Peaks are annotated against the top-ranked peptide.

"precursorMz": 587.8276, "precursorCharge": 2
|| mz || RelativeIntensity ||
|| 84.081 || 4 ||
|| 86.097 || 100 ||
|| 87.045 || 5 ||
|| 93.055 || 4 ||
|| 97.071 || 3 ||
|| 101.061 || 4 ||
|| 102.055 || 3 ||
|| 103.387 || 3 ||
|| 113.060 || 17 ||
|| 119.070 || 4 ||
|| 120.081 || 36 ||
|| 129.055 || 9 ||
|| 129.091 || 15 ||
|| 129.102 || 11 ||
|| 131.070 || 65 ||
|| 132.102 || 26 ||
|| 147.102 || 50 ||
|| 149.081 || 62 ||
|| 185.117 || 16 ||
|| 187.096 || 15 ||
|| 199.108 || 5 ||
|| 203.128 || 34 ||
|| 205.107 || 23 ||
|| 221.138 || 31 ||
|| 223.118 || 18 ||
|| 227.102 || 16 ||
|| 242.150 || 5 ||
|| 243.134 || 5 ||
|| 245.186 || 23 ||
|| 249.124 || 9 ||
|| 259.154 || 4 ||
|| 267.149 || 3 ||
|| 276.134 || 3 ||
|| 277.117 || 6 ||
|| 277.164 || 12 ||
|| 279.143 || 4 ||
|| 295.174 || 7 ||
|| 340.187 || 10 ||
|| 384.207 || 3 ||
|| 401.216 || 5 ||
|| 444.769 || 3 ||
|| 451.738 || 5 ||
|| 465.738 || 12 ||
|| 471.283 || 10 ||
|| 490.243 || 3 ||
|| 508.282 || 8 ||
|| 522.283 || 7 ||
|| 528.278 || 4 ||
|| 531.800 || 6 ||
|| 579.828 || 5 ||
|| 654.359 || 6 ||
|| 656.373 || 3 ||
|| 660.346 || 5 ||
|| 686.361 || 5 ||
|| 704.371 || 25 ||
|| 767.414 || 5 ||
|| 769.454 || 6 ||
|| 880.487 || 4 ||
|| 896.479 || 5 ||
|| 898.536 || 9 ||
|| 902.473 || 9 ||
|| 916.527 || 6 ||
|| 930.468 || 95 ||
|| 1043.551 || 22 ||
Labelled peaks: 86.097 immonium L/I, 930.468 b8+, 120.081 immonium F, 132.102 y1+, 704.371 b6+, 245.186 y2+, 1043.551 b9+, 227.102 int PE, 465.738 b8++, 340.187 int PEL, 471.283 y4+, 249.124 a2+, 898.536 y8+, 902.473 a8+, 522.283 b9++, 277.117 b2+, 686.361 b6-H2O+, 243.134 int EL, 199.108 int TP, 401.216 b7++, 102.055 immonium E, 490.243 b4+
Sequence: FEGRITPELL (prob. 0.99)
PTMs: none | Error: +1.1 ppm | Explained intensity: 46% | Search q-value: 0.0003 | Protein: Hexokinase-1 (HK1, P19367) | Protein positions: 320-329 | Protein's organism: Homo sapiens
Likely interfering peptide: RELEKLFQL (2+, m/z 588.34): 528.278 b4+, 656.373 b5+, 769.454 b6+, 916.527 b7+

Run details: Taxonomy: Homo sapiens. Recorded for this sample: strain: HMy2.C1R transfected with HLA-B*40:02; material: B lymphoblastoid cells; extract: HLA class I-bound peptides (W6/32 immunoaffinity, acid elution). Protease digestion: not performed. Fragmentation was carried out by HCD, with Q Exactive as the instrument.